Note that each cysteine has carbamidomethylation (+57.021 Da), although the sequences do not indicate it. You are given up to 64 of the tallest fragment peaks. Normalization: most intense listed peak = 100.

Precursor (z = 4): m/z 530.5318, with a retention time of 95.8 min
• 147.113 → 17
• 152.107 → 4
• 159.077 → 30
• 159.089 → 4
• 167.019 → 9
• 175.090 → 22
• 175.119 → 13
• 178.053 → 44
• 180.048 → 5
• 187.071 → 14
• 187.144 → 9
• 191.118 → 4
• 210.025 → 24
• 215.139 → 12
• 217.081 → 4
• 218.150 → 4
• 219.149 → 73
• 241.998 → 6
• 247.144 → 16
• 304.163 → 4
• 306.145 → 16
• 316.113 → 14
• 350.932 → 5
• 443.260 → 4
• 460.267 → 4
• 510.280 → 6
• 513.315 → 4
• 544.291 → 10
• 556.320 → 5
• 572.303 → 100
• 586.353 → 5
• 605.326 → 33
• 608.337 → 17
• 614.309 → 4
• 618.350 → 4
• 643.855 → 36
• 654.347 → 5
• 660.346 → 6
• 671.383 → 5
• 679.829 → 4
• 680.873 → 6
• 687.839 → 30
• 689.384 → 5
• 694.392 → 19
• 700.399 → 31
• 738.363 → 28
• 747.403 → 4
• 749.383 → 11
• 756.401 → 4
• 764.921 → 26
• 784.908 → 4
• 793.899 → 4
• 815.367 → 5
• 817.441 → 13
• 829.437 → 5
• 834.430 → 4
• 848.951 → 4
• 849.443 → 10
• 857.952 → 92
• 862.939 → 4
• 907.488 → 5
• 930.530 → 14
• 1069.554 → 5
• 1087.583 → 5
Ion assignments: 147.11 y1 | 159.08 b2 | 187.07 internal GE | 187.14 internal LT-CO | 215.14 internal LT | 218.15 y2 | 219.15 internal FV-CO | 247.14 internal FV | 304.16 internal FVG | 306.15 b3 | 316.11 internal GEE | 443.26 y8(2+) | 510.28 y14(3+) | 544.29 y10(2+) | 572.30 y16(3+) | 605.33 y17(3+) | 608.34 y11(2+) | 643.86 y12(2+) | 654.35 y18(3+) | 700.40 y13(2+) | 756.40 y14-NH3(2+) | 764.92 y14(2+) | 829.44 y15(2+) | 848.95 y16-H2O(2+) | 849.44 y16-NH3(2+) | 857.95 y16(2+) | 907.49 y17(2+) | 1069.55 y10-H2O | 1087.58 y10
Assignment: SAFVGEELAKSDRPELTAAK
Match confidence: secure
Other candidates: none found
Mods: none | Precursor mass error: +1.1 ppm | Bonds covered: 12 of 19 | From protein: Electron transfer flavoprotein subunit alpha (etfA, Q9HZP7) | Protein's organism: Pseudomonas aeruginosa

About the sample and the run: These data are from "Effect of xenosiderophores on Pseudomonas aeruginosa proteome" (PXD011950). The sample derives from Pseudomonas aeruginosa PAO1. Sample details: strain: PAO1; material: cell lysate; medium: iron-starvation medium. Protease for the digest: trypsin. Acquired on Q Exactive.